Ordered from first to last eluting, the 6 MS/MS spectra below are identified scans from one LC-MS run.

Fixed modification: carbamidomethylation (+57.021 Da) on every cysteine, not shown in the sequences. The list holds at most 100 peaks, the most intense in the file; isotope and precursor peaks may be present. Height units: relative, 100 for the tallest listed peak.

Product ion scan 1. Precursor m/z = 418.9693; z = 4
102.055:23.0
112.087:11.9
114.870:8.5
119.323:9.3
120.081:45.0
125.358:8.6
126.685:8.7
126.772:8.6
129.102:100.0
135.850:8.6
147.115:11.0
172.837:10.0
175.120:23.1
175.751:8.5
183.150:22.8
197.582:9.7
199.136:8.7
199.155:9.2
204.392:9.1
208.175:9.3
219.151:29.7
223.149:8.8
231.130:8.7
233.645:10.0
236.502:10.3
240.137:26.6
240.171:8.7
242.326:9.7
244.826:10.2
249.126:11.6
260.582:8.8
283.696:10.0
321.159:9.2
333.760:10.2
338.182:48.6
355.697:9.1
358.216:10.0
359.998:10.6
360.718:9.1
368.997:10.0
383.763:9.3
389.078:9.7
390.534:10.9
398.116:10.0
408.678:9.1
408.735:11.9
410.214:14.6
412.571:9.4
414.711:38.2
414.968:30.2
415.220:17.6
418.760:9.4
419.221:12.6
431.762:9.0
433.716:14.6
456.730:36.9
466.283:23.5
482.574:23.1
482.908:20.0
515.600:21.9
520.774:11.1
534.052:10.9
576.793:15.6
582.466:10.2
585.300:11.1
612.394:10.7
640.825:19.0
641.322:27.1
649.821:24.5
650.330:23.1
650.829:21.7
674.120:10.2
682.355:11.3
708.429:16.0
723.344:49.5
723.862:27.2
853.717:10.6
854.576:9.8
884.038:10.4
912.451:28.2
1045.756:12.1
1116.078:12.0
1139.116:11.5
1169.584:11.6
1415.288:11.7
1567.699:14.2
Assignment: KVFEEKTESEKYR
Confidence: very strong, 99%
From protein: Mitochondrial transcription rescue factor 1 (MTRES1, Q9P0P8)
Taxon: Homo sapiens
Explained peaks:
102.055: imm. E
112.087: imm. R-NH3
120.081: imm. F
175.120: y1
233.645: y3^2+
321.159: y2-NH3
338.182: y2
358.216: b3-NH3
390.534: y9^3+
414.711: parent-NH3^4+
456.730: y7^2+
466.283: y3
482.574: y11^3+
482.908: y11^3+ M+1
515.600: y12^3+
520.774: y8^2+
576.793: y9-NH3^2+
585.300: y9^2+
640.825: y10-H2O^2+
641.322: y10-H2O^2+ M+1
649.821: y10^2+
682.355: y5
723.344: y11^2+
912.451: y7
1169.584: y9

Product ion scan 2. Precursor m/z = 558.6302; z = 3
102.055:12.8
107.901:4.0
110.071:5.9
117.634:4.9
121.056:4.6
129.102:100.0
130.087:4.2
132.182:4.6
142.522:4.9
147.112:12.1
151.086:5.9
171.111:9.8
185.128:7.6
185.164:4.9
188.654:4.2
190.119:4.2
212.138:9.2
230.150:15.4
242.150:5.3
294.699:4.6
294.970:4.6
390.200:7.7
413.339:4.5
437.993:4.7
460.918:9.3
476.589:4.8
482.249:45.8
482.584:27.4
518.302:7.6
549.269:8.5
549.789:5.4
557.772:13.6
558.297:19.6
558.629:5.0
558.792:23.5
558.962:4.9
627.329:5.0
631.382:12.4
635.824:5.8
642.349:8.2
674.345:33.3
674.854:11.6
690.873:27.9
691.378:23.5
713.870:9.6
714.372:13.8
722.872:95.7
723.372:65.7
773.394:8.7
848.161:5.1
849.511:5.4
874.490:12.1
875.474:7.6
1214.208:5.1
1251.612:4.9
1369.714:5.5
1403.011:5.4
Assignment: KTPPTM(ox)EEILKNEK
Confidence: very strong, 99%
From protein: NADH dehydrogenase [ubiquinone] 1 alpha subcomplex assembly factor 2 (NDUFAF2, Q8N183)
Taxon: Homo sapiens
Explained peaks:
102.055: imm. E
129.102: y1-H2O
130.087: y1-NH3
147.112: y1
212.138: b2-H2O
230.150: b2
390.200: y3
482.249: y12^3+
482.584: y12^3+ M+1
518.302: y4
558.629: parent^3+
558.962: parent^3+ M+1
631.382: y5
642.349: y11-CH4SO^2+
674.345: y11^2+
690.873: b12-H2O^2+
691.378: b12-H2O^2+ M+1
713.870: y12-H2O^2+
714.372: y12-H2O^2+ M+1
722.872: y12^2+
723.372: y12^2+ M+1
773.394: y13^2+

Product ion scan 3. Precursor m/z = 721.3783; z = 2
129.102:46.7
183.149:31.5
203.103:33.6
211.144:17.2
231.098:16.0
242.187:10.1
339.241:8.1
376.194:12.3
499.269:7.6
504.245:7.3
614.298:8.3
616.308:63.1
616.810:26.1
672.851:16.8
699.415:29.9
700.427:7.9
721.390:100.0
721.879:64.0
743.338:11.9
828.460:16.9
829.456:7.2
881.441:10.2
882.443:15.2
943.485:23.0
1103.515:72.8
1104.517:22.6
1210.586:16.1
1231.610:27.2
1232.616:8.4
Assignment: PLKCDEPILSNR
Confidence: very strong, 99%
From protein: Phosphatidylethanolamine-binding protein 1 (PEBP1, P30086)
Taxon: Homo sapiens
Explained peaks:
183.149: a2
211.144: b2
242.187: int(LK)
339.241: b3
376.194: y3
499.269: b4
614.298: b5
616.308: y10^2+
616.810: y10^2+ M+1
672.851: y11^2+
699.415: y6
743.338: b6
828.460: y7
829.456: y7 M+1
943.485: y8
1103.515: y9
1104.517: y9 M+1
1231.610: y10
1232.616: y10 M+1

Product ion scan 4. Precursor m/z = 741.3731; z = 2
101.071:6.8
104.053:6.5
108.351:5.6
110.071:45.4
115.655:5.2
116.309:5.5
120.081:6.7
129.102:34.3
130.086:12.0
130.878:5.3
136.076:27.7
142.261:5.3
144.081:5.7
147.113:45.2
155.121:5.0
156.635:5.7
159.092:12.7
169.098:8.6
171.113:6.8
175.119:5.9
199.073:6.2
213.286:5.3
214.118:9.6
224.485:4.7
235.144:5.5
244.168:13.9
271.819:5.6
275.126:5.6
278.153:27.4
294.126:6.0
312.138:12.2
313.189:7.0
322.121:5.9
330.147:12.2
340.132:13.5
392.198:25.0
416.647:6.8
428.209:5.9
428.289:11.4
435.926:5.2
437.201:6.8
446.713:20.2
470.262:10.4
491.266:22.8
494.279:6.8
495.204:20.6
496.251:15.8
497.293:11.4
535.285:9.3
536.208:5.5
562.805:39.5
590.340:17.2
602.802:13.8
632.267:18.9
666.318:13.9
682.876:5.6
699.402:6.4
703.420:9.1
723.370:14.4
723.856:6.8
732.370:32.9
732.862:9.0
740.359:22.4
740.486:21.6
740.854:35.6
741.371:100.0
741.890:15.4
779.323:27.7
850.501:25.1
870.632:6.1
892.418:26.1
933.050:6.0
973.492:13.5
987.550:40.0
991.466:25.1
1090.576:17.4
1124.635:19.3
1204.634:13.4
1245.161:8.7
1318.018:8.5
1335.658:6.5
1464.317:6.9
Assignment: (ac)-EWHHFLVVNMK
Confidence: very strong, 99%
From protein: Phosphatidylethanolamine-binding protein 1 (PEBP1, P30086)
Taxon: Homo sapiens
Explained peaks:
104.053: imm. M
110.071: imm. H
120.081: imm. F
129.102: y1-H2O
130.086: y1-NH3
147.113: y1
159.092: imm. W
214.118: int(VN)
275.126: int(HH)
278.153: y2
313.189: int(VVN)
330.147: a2
340.132: b2-H2O
392.198: y3
446.713: b6^2+
491.266: y4
494.279: y8^2+
495.204: b3
496.251: b7^2+
497.293: int(HFLV)
535.285: int(HHFL)
562.805: y9^2+
590.340: y5
602.802: b9^2+
632.267: b4
703.420: y6
732.370: parent-H2O^2+
732.862: parent-NH3^2+
741.371: parent^2+
779.323: b5
850.501: y7
892.418: b6
973.492: b7-H2O
987.550: y8
991.466: b7
1335.658: b10

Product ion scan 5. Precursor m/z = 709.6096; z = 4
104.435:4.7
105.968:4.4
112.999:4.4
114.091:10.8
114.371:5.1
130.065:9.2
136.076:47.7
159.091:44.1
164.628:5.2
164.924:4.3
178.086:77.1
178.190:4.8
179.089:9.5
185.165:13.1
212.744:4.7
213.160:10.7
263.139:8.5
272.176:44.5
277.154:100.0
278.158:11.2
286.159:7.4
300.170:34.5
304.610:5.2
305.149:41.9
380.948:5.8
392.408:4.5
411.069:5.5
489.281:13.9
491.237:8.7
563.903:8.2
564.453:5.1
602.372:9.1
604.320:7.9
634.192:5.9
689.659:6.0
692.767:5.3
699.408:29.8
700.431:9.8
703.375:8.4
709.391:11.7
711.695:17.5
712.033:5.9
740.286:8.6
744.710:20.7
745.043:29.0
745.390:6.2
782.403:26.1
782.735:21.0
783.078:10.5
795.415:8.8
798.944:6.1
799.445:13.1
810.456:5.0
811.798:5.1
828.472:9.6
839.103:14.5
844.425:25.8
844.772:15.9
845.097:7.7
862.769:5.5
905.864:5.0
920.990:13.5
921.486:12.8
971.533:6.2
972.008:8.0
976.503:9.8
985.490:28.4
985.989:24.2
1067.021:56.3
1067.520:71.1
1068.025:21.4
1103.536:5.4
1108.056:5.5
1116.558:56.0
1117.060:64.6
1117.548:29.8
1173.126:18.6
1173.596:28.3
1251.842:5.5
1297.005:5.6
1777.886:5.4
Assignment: (ac)-YVWLVYEQDRPLKCDEPILSNR
Confidence: strong, 90%
From protein: Phosphatidylethanolamine-binding protein 1 (PEBP1, P30086)
Taxon: Homo sapiens
Explained peaks:
136.076: imm. Y
159.091: imm. W
178.086: a1
179.089: a1 M+1
185.165: int(LV-CO)
213.160: int(LV)
263.139: int(VY)
272.176: int(WL-CO)
277.154: a2
278.158: a2 M+1
300.170: int(WL)
305.149: b2
489.281: y4
491.237: b3
602.372: y5
604.320: b4
699.408: y6
703.375: b5
711.695: y17^3+
712.033: y17^3+ M+1
744.710: y18^3+
745.043: y18^3+ M+1
782.403: y19^3+
782.735: y19^3+ M+1
799.445: y13^2+
810.456: y7-H2O
828.472: y7
844.425: y20^3+
920.990: y15^2+
921.486: y15^2+ M+1
976.503: y16-H2O^2+
985.490: y16^2+
985.989: y16^2+ M+1
1067.021: y17^2+
1067.520: y17^2+ M+1
1068.025: y17^2+ M+2
1103.536: y9
1108.056: y18-NH3^2+
1116.558: y18^2+
1117.060: y18^2+ M+1
1173.126: y19^2+

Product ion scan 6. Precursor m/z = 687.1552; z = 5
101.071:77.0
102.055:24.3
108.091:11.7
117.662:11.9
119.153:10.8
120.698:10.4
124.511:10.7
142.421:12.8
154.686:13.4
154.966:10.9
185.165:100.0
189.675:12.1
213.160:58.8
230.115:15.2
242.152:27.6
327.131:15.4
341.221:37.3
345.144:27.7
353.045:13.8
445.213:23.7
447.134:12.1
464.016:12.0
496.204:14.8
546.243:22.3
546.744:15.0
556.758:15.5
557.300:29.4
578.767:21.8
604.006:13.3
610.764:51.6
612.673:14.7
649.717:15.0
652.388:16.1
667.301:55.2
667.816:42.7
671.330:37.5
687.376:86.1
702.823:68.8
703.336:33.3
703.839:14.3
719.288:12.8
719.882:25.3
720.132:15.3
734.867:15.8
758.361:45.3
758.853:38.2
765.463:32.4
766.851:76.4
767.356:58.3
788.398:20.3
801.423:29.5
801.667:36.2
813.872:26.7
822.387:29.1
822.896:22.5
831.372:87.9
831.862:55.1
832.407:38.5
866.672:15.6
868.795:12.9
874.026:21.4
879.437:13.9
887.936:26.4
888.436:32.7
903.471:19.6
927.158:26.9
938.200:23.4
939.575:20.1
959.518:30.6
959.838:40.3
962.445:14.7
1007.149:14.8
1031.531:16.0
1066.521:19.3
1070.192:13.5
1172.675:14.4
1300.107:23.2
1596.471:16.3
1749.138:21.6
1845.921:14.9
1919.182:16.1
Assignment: VLQTDPATLLHLVQQLEQALEEM(ox)KTNHCR
Confidence: strong, 90%
From protein: COMM domain-containing protein 2 (COMMD2, Q86X83)
Taxon: Homo sapiens
Explained peaks:
101.071: imm. Q
102.055: imm. E
185.165: a2
213.160: b2
327.131: int(QTD-H2O)
341.221: b3
345.144: int(QTD)
445.213: y10^3+
546.243: y8^2+
546.744: y8^2+ M+1
557.300: b5
578.767: y9-CH4SO^2+
610.764: y9^2+
667.301: y10^2+
702.823: y11^2+
766.851: y12^2+
767.356: y12^2+ M+1
831.372: y13^2+
887.936: y14^2+
888.436: y14^2+ M+1
962.445: y7

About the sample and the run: Sample origin: Homo sapiens. Digestion was done with trypsin. The technique used to fragment the peptides was HCD.